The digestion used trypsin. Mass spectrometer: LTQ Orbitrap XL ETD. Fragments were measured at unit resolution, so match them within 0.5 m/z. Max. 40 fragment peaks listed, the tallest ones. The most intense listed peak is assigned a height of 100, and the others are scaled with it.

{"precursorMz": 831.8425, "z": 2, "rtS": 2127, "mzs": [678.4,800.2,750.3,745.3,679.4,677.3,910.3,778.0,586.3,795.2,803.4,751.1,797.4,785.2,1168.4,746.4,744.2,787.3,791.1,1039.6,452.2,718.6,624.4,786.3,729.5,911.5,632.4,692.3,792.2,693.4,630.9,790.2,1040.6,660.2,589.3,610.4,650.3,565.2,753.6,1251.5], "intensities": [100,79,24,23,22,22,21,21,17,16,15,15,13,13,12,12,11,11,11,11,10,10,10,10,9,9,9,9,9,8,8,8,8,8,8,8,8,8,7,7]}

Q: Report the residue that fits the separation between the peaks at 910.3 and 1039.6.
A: The spacing of 129.3 matches glutamate (E), whose residue mass is 129.0.

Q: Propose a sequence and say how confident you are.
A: YPSM(+15.99)EETMPENYR
ID confidence: 98%
Next best: none

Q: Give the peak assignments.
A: y5 (678.4) | y12++ (750.3) | y5 isotope (679.4) | y7 (910.3) | y9 (1168.4) | y8 (1039.6) | y3 (452.2) | b5 (624.4) | y8 isotope (1040.6) | y5-H2O (660.2) | b6 (753.6)

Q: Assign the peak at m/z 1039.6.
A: At m/z 1039.6 the ion is y8, which denotes the last 8 residues (ETMPENYR), charge 1+.